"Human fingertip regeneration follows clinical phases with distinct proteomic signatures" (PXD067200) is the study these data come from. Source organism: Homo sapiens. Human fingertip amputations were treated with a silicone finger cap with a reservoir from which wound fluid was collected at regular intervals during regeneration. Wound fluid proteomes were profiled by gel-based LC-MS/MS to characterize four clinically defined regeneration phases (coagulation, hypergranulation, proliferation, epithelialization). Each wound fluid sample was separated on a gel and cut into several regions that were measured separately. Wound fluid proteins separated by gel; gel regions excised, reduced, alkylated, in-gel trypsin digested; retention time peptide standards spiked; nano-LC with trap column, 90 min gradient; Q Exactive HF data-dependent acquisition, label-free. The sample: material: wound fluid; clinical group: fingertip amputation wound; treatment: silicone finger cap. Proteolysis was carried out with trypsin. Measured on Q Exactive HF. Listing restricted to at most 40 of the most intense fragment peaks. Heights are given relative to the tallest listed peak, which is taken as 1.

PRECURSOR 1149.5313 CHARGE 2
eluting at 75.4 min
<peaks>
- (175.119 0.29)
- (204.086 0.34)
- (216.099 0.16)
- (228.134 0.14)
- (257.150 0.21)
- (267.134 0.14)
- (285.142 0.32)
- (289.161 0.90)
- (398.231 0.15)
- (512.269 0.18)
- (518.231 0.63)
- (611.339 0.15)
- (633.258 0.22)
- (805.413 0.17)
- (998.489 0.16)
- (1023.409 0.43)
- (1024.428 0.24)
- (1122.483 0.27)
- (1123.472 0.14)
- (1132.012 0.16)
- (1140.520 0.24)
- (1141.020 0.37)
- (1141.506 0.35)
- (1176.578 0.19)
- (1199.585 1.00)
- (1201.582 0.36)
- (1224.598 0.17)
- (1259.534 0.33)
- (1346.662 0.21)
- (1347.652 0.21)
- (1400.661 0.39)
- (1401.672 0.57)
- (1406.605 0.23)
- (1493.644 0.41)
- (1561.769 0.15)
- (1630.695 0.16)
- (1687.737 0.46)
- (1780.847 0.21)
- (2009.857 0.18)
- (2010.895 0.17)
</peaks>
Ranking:
- [+42.0106]-EIINVGHSFHVNFEDNDNR (likely)
Peak annotations:
<peaks>
- (175.119 0.29) (y1)
- (204.086 0.34) (?)
- (216.099 0.16) (?)
- (228.134 0.14) (IN internal)
- (257.150 0.21) (a2)
- (267.134 0.14) (b2-H2O)
- (285.142 0.32) (b2)
- (289.161 0.90) (y2)
- (398.231 0.15) (b3)
- (512.269 0.18) (b4)
- (518.231 0.63) (y4)
- (611.339 0.15) (b5)
- (633.258 0.22) (y5)
- (805.413 0.17) (b7)
- (998.489 0.16) (?)
- (1023.409 0.43) (y8)
- (1024.428 0.24) (?)
- (1122.483 0.27) (y9)
- (1123.472 0.14) (?)
- (1132.012 0.16) (?)
- (1140.520 0.24) (p-H2O²⁺)
- (1141.020 0.37) (p-NH3²⁺)
- (1141.506 0.35) (?)
- (1176.578 0.19) (b10)
- (1199.585 1.00) (?)
- (1201.582 0.36) (?)
- (1224.598 0.17) (?)
- (1259.534 0.33) (y10)
- (1346.662 0.21) (?)
- (1347.652 0.21) (?)
- (1400.661 0.39) (?)
- (1401.672 0.57) (?)
- (1406.605 0.23) (y11)
- (1493.644 0.41) (y12)
- (1561.769 0.15) (?)
- (1630.695 0.16) (y13)
- (1687.737 0.46) (y14)
- (1780.847 0.21) (b15)
- (2009.857 0.18) (?)
- (2010.895 0.17) (?)
</peaks>